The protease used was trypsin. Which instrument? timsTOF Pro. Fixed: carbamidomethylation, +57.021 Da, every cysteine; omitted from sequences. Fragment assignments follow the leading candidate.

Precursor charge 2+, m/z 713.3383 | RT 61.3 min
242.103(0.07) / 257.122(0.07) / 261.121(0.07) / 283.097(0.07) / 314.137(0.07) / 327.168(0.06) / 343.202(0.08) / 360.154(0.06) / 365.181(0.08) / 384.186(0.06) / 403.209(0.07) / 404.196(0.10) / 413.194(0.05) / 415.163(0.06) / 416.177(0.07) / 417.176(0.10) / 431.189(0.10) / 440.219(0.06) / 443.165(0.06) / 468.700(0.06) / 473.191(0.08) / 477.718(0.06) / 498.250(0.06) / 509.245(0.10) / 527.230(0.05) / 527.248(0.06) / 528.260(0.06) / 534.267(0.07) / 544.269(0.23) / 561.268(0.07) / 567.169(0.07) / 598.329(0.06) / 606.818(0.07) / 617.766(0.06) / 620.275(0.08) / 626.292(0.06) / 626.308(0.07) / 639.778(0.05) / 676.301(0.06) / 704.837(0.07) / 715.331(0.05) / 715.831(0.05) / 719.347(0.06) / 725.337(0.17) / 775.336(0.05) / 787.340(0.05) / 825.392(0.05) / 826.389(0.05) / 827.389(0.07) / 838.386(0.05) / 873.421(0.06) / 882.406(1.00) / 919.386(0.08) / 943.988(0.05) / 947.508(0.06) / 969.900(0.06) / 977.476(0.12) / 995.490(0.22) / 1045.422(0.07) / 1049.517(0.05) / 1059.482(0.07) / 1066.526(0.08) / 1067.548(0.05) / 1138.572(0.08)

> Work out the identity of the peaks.
403.21: y3 +NNR
561.27: y5 +AS
825.39: y7 +TY
413.19: y7++
882.41: y8 +G
995.49: y9 +L
498.25: y9++
1066.53: y10 +A
626.31: y12++ +NA
360.15: b4
431.19: b5 +A
544.27: b6 +L
404.20: y7-H2O++
977.48: y9-H2O
1049.52: y10-NH3
527.25: b6-NH3
261.12: a3
704.84: precursor-NH3++
826.39: y7 iso1

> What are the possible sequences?
SSNAALGTYASNNR
Probability: 0.99

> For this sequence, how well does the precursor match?
Referenced to the computed m/z of 713.3395, the error is -1.7 ppm.